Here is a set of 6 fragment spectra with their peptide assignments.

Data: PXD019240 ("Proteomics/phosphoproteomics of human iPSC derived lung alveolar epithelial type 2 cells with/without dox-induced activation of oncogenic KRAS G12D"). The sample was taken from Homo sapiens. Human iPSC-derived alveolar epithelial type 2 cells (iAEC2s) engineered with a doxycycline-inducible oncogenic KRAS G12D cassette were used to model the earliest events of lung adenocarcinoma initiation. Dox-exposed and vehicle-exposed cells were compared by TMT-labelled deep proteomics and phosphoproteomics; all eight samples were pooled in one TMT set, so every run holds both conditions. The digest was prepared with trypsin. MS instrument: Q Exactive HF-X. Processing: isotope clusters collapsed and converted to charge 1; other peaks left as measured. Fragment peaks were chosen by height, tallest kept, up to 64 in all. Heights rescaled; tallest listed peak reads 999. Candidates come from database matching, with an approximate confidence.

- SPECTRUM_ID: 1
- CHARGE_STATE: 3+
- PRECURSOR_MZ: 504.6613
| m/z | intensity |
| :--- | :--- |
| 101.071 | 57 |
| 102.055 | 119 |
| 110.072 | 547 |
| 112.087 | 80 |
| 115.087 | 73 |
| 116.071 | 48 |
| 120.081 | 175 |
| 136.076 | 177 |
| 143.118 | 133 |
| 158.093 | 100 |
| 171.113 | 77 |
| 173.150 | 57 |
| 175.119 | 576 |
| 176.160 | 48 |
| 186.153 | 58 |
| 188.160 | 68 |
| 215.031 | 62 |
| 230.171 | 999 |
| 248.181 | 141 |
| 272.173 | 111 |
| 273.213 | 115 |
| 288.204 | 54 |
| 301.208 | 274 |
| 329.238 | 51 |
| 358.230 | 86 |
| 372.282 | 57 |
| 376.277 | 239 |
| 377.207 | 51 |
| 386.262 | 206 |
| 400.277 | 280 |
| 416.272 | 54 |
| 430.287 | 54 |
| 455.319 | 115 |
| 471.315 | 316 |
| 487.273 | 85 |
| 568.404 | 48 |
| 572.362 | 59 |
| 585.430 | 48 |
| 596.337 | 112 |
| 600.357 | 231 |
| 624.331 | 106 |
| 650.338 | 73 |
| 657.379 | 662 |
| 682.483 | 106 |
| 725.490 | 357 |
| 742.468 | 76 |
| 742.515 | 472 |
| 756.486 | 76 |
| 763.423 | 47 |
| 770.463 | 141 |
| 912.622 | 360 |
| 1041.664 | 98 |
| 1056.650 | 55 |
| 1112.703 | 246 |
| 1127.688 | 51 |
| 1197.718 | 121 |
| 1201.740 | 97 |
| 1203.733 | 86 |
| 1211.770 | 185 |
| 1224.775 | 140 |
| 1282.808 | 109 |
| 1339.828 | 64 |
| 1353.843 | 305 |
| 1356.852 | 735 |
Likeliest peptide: [TMT6plex]-AVAEGIPK[TMT6plex]LR [0.99]
Chemical formula: C63[13C]8H124N16[15N]2O17
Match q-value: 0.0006
Residues whose order the peaks leave open: P7-K8
Marked peaks: 102.055 (imm(E)), 112.087 (imm(R-NH3)), 143.118 (internal VA-CO), 158.093 (y1-NH3), 171.113 (internal VA), 175.119 (y1), 230.171 (intact tag), 273.213 (a1), 288.204 (y2), 301.208 (b1), 372.282 (a2), 400.277 (b2), 455.319 (internal PK[TMT6plex]), 471.315 (b3), 568.404 (internal IPK[TMT6plex]), 572.362 (a4), 600.357 (b4), 657.379 (b5), 725.490 (y4-NH3), 742.468 (a6), 742.515 (y4), 756.486 (precursor++), 770.463 (b6), 912.622 (y6), 1041.664 (y7), 1112.703 (y8), 1211.770 (y9), 1224.775 (b8)

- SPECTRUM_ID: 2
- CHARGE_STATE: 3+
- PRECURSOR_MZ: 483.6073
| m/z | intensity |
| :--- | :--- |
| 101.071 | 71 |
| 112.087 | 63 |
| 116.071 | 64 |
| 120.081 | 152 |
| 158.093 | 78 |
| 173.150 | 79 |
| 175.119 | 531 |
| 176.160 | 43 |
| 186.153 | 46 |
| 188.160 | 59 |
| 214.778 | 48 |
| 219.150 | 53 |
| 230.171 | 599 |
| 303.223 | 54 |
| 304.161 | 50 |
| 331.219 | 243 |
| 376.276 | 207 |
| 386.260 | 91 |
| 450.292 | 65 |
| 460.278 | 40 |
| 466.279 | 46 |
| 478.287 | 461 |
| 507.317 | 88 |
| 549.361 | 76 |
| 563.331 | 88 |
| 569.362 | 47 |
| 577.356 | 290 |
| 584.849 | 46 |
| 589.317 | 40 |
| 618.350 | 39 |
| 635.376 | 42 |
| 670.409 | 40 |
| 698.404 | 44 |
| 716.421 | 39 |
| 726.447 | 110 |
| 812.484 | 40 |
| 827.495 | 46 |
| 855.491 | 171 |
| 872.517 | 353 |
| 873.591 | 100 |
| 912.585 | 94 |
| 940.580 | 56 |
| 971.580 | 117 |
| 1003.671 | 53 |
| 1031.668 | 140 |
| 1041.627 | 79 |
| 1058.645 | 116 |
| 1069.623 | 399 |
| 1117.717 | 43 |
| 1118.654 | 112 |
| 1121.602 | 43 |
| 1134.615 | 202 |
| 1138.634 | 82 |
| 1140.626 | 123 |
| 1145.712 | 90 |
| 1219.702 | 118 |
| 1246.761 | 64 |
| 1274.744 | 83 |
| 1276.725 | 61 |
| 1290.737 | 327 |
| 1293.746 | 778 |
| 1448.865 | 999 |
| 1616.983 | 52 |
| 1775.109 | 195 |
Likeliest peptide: [TMT6plex]-SSQGPTVPPPPR [0.90]
Chemical formula: C61[13C]4H106N17[15N]O19
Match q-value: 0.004
Residues whose order the peaks leave open: S1-G4, P5-V7
Marked peaks: 101.071 (imm(Q)), 112.087 (imm(R-NH3)), 158.093 (y1-NH3), 175.119 (y1), 230.171 (intact tag), 466.279 (y4), 563.331 (y5), 589.317 (b4)

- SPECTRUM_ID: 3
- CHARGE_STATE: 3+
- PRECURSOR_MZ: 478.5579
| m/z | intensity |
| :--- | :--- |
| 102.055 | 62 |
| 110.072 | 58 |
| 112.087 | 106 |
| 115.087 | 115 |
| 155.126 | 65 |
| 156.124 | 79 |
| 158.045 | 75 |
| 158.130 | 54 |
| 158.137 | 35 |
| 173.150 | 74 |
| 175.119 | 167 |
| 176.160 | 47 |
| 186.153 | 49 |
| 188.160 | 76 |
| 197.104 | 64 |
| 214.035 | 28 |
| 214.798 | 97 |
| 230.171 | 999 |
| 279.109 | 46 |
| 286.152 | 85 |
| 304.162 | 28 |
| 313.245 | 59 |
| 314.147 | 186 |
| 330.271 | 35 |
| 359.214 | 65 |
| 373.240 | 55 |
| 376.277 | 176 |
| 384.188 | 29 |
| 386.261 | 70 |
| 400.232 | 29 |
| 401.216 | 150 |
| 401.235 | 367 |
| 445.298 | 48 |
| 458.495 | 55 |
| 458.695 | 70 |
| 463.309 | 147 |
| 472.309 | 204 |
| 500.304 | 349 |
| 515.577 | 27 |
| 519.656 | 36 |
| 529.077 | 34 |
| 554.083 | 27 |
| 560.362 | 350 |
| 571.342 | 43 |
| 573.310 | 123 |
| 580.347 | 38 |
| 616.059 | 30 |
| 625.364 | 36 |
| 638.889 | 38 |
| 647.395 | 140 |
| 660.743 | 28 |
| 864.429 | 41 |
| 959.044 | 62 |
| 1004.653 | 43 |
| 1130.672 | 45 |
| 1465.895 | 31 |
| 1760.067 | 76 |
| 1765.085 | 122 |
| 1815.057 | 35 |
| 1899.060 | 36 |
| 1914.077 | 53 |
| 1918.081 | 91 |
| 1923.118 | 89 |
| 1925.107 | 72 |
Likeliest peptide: [TMT6plex]-EVDEDSEPER [0.90]
Chemical formula: C55[13C]4H93N14[15N]O26
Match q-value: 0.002
Residues whose order the peaks leave open: V2-D3, E4-E7
Marked peaks: 102.055 (imm(E)), 112.087 (imm(R-NH3)), 175.119 (y1), 230.171 (intact tag), 286.152 (y2-H2O), 304.162 (y2), 359.214 (b1), 384.188 (y3-NH3), 401.216 (y3), 573.310 (b3)

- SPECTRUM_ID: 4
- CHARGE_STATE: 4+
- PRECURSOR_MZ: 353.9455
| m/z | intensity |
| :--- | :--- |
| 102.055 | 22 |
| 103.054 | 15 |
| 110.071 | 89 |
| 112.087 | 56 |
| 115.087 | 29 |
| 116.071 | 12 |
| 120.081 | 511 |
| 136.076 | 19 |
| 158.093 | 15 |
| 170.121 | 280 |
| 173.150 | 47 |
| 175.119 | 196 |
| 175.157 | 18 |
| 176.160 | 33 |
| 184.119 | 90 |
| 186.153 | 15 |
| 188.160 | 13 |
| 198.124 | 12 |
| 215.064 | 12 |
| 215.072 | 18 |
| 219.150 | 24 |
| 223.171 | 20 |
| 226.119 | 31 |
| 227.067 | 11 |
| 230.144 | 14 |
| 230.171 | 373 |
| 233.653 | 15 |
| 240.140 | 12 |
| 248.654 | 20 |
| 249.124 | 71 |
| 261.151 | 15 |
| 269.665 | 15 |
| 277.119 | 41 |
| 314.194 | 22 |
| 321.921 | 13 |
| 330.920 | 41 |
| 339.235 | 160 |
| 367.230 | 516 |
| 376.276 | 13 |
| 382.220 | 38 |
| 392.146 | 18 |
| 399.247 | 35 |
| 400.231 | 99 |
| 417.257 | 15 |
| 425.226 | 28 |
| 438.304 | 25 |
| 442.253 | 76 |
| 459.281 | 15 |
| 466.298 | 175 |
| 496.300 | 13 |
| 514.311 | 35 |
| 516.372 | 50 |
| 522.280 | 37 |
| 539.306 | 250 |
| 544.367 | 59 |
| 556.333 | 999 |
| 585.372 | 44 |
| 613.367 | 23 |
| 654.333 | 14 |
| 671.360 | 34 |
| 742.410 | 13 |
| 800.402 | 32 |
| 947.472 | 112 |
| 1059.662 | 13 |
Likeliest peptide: [TMT6plex]-HVFEDPQRR [0.99]
Chemical formula: C59[13C]4H98N19[15N]O17
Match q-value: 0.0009
Residues whose order the peaks leave open: Q7-R8
Marked peaks: 102.055 (imm(E)), 110.071 (imm(H)), 112.087 (imm(R-NH3)), 120.081 (imm(F)), 158.093 (y1-NH3), 175.119 (y1), 184.119 (b1++), 198.124 (internal PQ-CO), 226.119 (internal PQ), 230.144 (y3++), 230.171 (intact tag), 233.653 (b2++), 249.124 (internal FE-CO), 277.119 (internal FE), 314.194 (y2-NH3), 339.235 (a1), 367.230 (b1), 382.220 (internal PQR), 392.146 (internal FED), 438.304 (a2), 442.253 (y3-NH3), 459.281 (y3), 466.298 (b2), 539.306 (y4-NH3), 556.333 (y4), 585.372 (a3), 613.367 (b3), 654.333 (y5-NH3), 671.360 (y5), 742.410 (b4), 800.402 (y6), 947.472 (y7)

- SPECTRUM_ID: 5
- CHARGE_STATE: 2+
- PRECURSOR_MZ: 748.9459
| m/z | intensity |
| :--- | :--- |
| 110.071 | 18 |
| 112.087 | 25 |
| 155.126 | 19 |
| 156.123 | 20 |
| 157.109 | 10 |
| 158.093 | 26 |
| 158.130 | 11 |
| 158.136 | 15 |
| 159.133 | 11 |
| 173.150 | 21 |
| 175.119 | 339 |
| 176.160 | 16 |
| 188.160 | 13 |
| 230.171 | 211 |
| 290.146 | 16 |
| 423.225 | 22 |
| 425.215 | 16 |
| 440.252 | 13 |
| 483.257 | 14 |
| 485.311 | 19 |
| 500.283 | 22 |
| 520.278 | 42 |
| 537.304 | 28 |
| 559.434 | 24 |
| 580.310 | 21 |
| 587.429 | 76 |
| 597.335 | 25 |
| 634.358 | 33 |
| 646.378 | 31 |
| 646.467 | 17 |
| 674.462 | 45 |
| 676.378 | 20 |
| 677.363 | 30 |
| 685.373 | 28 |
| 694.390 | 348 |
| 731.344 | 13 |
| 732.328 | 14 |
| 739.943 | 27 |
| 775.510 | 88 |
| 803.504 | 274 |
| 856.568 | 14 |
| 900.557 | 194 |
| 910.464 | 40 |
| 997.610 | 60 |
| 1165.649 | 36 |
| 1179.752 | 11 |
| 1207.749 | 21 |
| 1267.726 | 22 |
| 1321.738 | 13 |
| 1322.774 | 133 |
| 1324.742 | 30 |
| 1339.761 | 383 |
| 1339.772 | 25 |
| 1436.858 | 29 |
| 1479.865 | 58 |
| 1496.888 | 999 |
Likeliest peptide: [TMT6plex]-K[TMT6plex]SEPPPLDR [0.99]
Chemical formula: C61[13C]8H115N15[15N]2O19
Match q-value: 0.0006
Residues whose order the peaks leave open: P6-L7
Marked peaks: 112.087 (imm(R-NH3)), 157.109 (y1-H2O), 158.093 (y1-NH3), 175.119 (y1), 230.171 (intact tag), 290.146 (y2), 423.225 (internal PPLD), 483.257 (y4-NH3), 500.283 (y4), 520.278 (internal PPPLD), 559.434 (a1), 580.310 (y5-NH3), 587.429 (b1), 597.335 (y5), 646.467 (a2), 674.462 (b2), 676.378 (y6-H2O), 677.363 (y6-NH3), 694.390 (y6), 739.943 (precursor-H2O++), 775.510 (a3), 803.504 (b3), 900.557 (b4), 910.464 (y8), 997.610 (b5), 1179.752 (a7), 1207.749 (b7), 1322.774 (b8), 1496.888 (precursor)

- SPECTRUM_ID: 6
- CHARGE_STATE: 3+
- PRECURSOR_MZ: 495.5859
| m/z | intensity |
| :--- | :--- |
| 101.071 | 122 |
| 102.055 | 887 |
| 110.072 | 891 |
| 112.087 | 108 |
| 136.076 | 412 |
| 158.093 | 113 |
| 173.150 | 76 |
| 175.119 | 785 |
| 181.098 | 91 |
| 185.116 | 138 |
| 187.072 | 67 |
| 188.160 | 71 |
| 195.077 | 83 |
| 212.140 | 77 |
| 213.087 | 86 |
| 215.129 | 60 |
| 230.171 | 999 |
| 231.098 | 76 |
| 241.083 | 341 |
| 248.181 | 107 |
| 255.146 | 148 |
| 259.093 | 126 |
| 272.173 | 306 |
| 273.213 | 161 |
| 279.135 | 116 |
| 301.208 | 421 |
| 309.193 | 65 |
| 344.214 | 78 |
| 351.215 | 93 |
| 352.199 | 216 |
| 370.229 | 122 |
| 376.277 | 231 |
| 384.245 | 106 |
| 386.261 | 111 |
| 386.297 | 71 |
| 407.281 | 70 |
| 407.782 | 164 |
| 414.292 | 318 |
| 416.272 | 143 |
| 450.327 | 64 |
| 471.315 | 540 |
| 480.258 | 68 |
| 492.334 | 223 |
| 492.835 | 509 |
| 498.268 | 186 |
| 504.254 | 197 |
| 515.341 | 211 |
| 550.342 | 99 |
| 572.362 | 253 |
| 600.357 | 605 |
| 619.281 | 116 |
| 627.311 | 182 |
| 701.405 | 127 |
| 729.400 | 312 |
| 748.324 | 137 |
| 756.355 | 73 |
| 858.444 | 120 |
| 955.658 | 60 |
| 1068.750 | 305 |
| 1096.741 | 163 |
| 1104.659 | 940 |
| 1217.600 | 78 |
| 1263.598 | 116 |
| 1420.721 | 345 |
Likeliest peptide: [TMT6plex]-ALGEEEEEPPR [0.99]
Chemical formula: C60[13C]4H102N15[15N]O24
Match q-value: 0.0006
Residues whose order the peaks leave open: none
Marked peaks: 102.055 (imm(E)), 112.087 (imm(R-NH3)), 158.093 (y1-NH3), 175.119 (y1), 185.116 (y3++), 230.171 (intact tag), 255.146 (y2-NH3), 272.173 (y2), 273.213 (a1), 301.208 (b1), 351.215 (y3-H2O), 352.199 (y3-NH3), 386.297 (a2), 414.292 (b2), 471.315 (b3), 480.258 (y4-H2O), 498.268 (y4), 572.362 (a4), 600.357 (b4), 627.311 (y5), 701.405 (a5), 729.400 (b5), 756.355 (y6), 858.444 (b6)